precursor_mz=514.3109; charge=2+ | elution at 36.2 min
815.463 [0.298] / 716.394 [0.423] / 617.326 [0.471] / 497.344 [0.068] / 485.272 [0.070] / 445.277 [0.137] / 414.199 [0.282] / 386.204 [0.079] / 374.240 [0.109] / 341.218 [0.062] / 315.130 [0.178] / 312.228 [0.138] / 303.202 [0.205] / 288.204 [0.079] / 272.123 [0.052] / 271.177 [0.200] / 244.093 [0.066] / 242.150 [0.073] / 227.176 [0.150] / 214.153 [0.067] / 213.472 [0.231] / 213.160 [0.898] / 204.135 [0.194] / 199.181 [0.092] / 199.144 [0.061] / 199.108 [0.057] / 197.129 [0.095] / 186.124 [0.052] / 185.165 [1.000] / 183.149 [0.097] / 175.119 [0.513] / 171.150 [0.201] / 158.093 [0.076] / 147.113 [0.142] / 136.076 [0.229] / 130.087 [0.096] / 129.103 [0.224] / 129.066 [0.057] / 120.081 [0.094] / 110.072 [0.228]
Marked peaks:
129.103 y(1)-H2O
130.087 y(1)-NH3
147.113 y(1)
171.150 int(VV-CO)
185.165 a(2)
186.124 y(2)-H2O
199.144 int(VV)
204.135 y(2)
213.160 b(2)
242.150 int(AAV)
244.093 int(GDA)
272.123 int(VGD)
303.202 y(3)
312.228 b(3)
315.130 int(GDAA)
374.240 y(4)
445.277 y(5)
617.326 y(7)
716.394 y(8)
815.463 y(9)
Call: VLVVGDAAVGK [very strong, 99%]
Chemical formula: C46H82N12O14
Intensity explained: 64%
Cleavages seen: 8 of 10
From protein: Ras-related protein Rab-7L1 (RAB29, O14966)

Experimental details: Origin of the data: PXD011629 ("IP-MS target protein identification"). Monoclonal antibodies were used to immunoprecipitate their target proteins from cell culture extracts, maize or zebrafish tissue lysates. The specific bands, identified by comparison with a negative antibody control on SDS-PAGE and Western blot, were excised and analysed by LC-MS/MS to identify the antigen. Sample conditions: material: SDS-PAGE gel band of immunoprecipitate; treatment: immunoprecipitation with monoclonal antibody; extract: antibody pull-down, in-gel digest. Cleaved with trypsin. MS/MS fragmentation: HCD.